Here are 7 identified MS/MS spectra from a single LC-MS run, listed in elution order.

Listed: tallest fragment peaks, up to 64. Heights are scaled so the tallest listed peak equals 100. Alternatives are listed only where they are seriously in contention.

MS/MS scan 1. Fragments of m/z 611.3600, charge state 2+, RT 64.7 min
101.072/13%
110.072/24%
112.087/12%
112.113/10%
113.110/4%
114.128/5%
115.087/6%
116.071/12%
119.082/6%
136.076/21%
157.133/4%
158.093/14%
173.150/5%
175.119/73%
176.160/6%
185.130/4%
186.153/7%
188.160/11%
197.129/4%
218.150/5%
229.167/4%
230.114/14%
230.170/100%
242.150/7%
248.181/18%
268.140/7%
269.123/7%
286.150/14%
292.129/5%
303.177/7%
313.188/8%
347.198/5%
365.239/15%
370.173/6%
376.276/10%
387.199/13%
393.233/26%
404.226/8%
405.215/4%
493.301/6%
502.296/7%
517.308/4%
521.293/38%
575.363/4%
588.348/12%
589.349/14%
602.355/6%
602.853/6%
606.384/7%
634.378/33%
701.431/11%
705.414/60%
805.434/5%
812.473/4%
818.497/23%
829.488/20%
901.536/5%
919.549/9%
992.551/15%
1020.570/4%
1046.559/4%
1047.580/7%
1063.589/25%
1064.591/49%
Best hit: [TMT6plex]-YQLAITQR (prob. 0.99)
Mass error: -2.1 ppm; Bond coverage: 7 of 7; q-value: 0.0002
Peak assignments:
whole tag 230.170
y1 175.119
b4 705.414
b2 521.293
b3 634.378
b1 393.233
b5 818.497
imm(Y) 136.076
y7 829.488
a1 365.239
internal TQ 230.114
y1-NH3 158.093
y2-NH3 286.150
imm(Q) 101.072
y3-NH3 387.199
y5 588.348
imm(R-NH3) 112.087
y6 701.431
b6 919.549
y3 404.226
internal QLA 313.188
y2 303.177
a3 606.384
internal QL 242.150
precursor-NH3^2+ 602.853
a2 493.301
precursor-H2O^2+ 602.355
b6-H2O 901.536
y4 517.308
internal LA 185.130
internal LA-CO 157.133

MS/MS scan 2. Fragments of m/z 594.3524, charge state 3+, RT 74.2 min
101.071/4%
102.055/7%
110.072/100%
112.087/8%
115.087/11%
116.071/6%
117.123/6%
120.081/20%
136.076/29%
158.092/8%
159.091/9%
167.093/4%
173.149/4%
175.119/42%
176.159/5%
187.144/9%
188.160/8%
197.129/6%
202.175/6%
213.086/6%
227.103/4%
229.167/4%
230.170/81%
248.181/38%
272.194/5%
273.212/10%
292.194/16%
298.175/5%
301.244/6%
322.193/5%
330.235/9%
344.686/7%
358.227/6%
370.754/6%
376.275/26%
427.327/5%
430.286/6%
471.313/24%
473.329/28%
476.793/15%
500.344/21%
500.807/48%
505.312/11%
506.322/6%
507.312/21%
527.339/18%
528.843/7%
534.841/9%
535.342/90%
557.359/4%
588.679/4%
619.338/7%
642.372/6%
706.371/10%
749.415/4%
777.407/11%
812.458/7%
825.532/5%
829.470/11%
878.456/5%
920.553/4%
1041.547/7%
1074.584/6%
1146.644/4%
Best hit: [TMT6plex]-AGLLRPDYALLGHR (prob. 0.90)
Mass error: +2.4 ppm; Bond coverage: 5 of 13; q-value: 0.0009
Peak assignments:
imm(H) 110.072
whole tag 230.170
y1 175.119
imm(Y) 136.076
b3 471.313
b7^2+ 476.793
y7 829.470
a1 273.212
a2 330.235
y1-NH3 158.092
imm(R-NH3) 112.087
y9 1041.547
b2 358.227
b5^2+ 370.754
precursor-NH3^3+ 588.679

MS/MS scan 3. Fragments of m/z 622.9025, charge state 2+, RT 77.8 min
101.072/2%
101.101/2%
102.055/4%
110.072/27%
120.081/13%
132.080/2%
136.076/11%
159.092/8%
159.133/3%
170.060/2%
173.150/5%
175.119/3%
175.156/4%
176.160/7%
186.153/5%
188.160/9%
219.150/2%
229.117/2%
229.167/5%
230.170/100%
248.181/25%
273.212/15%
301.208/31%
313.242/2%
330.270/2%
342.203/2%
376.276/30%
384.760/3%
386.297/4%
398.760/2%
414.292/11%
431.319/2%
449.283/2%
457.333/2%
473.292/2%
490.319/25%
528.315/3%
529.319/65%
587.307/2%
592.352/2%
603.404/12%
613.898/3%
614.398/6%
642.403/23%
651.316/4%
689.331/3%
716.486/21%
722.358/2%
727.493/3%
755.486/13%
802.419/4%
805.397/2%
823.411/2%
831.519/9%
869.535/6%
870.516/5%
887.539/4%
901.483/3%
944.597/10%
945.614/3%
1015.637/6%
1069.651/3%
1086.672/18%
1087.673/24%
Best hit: [TMT6plex]-ALDLINK[TMT6plex] (prob. 0.99)
Mass error: -0.1 ppm; Bond coverage: 6 of 6; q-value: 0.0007
Peak assignments:
whole tag 230.170
b3 529.319
b1 301.208
y1 376.276
y2 490.319
b4 642.403
y4 716.486
a1 273.212
b5 755.486
y3 603.404
b2 414.292
y6 944.597
y5 831.519
b6 869.535
a2 386.297
precursor-H2O^2+ 613.898
a5 727.493
internal LD 229.117
internal LDL 342.203
y2-NH3 473.292

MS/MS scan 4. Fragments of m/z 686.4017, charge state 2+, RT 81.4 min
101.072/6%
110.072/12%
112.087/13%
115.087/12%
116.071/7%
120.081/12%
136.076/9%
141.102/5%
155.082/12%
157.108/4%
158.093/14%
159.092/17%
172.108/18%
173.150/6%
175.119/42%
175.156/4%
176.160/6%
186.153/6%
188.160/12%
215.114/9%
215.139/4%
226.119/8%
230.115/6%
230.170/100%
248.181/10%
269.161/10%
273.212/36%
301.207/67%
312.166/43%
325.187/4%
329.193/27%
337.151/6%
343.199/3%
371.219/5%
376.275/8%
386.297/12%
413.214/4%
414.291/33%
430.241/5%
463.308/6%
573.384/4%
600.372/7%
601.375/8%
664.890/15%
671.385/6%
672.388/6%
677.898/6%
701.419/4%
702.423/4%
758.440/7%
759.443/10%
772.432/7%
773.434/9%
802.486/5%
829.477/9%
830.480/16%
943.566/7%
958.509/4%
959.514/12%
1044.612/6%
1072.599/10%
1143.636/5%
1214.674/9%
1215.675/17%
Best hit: [TMT6plex]-ALWTGALTPGR (prob. 0.99)
Mass error: +1.1 ppm; Bond coverage: 9 of 10; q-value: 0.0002
Peak assignments:
whole tag 230.170
b1 301.207
y3-NH3 312.166
y1 175.119
a1 273.212
b2 414.291
y3 329.193
imm(W) 159.092
y1-NH3 158.093
imm(R-NH3) 112.087
internal PG 155.082
a2 386.297
y2-NH3 215.114
b6 829.477
b3 600.372
b5 758.440
y8 772.432
y7 671.385
internal TGA 230.115
y4 430.241
y4-NH3 413.214
b4 701.419
internal LT 215.139
y9 958.509
y1-H2O 157.108
internal TGAL 343.199

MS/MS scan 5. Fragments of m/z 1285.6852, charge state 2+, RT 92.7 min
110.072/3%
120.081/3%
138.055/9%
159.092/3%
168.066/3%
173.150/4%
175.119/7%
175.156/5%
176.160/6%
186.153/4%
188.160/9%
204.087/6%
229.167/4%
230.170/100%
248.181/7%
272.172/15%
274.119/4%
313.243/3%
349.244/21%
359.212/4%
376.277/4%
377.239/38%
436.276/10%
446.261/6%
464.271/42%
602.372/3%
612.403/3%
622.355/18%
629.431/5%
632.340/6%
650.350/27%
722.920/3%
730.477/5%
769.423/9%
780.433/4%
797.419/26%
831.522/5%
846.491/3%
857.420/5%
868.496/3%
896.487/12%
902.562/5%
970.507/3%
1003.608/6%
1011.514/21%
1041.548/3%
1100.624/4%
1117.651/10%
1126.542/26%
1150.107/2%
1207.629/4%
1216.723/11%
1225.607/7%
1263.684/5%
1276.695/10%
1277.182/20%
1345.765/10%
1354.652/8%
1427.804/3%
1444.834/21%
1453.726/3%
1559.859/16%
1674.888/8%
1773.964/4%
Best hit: [TMT6plex]-FSWFVDDVEVNTATTK[TMT6plex]PR (prob. 0.99)
Mass error: -0.9 ppm; Bond coverage: 17 of 17; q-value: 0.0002
Peak assignments:
whole tag 230.170
b2 464.271
b1 377.239
b3 650.350
b7 1126.542
b4 797.419
a1 349.244
b6 1011.514
y11 1444.834
precursor-NH3^2+ 1277.182
a3 622.355
y12 1559.859
y2 272.172
b5 896.487
y9 1216.723
y10 1345.765
a2 436.276
y8 1117.651
a4 769.423
b9 1354.652
y13 1674.888
y1 175.119
b8 1225.607
y7 1003.608
b2-H2O 446.261
b3-H2O 632.340
y6 902.562
y3 629.431
y4 730.477
y5 831.522
internal SW 274.119
y12^2+ 780.433
y14 1773.964
y8-NH3 1100.624
imm(F) 120.081
b10 1453.726
imm(W) 159.092
y3-NH3 612.403
y11^2+ 722.920
a5 868.496
y11-NH3 1427.804
b16^2+ 1150.107

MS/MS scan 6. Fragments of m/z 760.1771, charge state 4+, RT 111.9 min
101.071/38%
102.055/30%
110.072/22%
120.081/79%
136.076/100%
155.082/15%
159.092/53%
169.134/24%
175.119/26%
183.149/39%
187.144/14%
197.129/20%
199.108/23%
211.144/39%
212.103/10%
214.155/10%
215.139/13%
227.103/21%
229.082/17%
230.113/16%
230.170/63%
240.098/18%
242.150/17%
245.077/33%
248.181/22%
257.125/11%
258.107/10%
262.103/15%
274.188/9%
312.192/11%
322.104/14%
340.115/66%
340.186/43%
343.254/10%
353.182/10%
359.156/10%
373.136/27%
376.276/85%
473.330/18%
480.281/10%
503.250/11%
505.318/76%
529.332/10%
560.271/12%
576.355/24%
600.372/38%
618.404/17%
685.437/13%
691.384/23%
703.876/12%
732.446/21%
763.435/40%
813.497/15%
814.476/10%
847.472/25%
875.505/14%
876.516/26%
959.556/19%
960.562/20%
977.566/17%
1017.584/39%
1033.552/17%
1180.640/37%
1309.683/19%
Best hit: [TMT6plex]-LWAYLTIQQLLEQM[Oxidation]VSALDAEK[TMT6plex] (prob. 0.90)
Mass error: +6.0 ppm; Bond coverage: 11 of 21; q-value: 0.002
Peak assignments:
imm(Y) 136.076
y1 376.276
y2 505.318
whole tag 230.170
imm(W) 159.092
b4 763.435
b3 600.372
imm(Q) 101.071
imm(E) 102.055
b5 876.516
y3 576.355
y4 691.384
b6-H2O isotope 960.562
b6-H2O 959.556
b6 977.566
y6 875.505
b1 343.254
b2 529.332

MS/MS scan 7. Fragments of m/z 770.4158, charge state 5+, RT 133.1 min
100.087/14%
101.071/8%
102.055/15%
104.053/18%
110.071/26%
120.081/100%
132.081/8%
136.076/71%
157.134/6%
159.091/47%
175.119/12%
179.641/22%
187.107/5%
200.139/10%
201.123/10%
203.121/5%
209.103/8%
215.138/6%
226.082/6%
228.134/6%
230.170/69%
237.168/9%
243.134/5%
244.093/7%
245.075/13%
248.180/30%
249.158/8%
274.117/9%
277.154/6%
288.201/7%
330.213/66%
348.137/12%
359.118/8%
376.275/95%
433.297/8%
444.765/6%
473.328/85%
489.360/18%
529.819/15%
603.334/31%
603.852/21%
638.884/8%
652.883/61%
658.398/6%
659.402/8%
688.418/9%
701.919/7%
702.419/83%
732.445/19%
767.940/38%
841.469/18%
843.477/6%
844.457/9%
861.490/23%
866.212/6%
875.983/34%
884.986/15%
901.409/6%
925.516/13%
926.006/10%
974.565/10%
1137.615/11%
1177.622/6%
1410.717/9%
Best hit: [TMT6plex]-NIDK[TMT6plex]EFVVMFSVVDENLSWYLEENIK[TMT6plex] (prob. 0.90)
Mass error: +1.7 ppm; Bond coverage: 11 of 25; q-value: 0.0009
Peak assignments:
imm(F) 120.081
y1 376.275
b8^2+ 702.419
imm(Y) 136.076
whole tag 230.170
b7^2+ 652.883
imm(W) 159.091
b9^2+ 767.940
b11-H2O^2+ 875.983
y5 861.490
y4 732.445
b10^2+ 841.469
y2 489.360
imm(M) 104.053
b11^2+ 884.986
b5^2+ 529.819
imm(E) 102.055
b12-H2O^2+ 925.516
internal DE 245.075
internal LS 201.123
y6 974.565
b12-NH3^2+ 926.006
internal NL-CO 200.139
internal SW 274.117
y5-NH3 844.457
internal YL-CO 249.158
internal DEN 359.118
internal EN 244.093
internal LE-CO 215.138
internal EN-H2O 226.082
internal NL 228.134
internal YL 277.154
y5-H2O 843.477
internal SV 187.107
internal LE 243.134

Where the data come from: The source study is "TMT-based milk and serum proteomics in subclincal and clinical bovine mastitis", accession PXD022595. The specimen is from Bos taurus. Naturally occurring bovine mastitis was studied by quantifying milk and serum proteome changes in healthy cows, cows with subclinical mastitis and cows with clinical mastitis. Samples from individual cows were TMT sixplex labelled together with a pooled internal standard and analysed by shotgun LC-MS/MS; these runs are the serum sets. Sample conditions: material: serum. Protease for the digest: trypsin. The measurements were made on Q Exactive.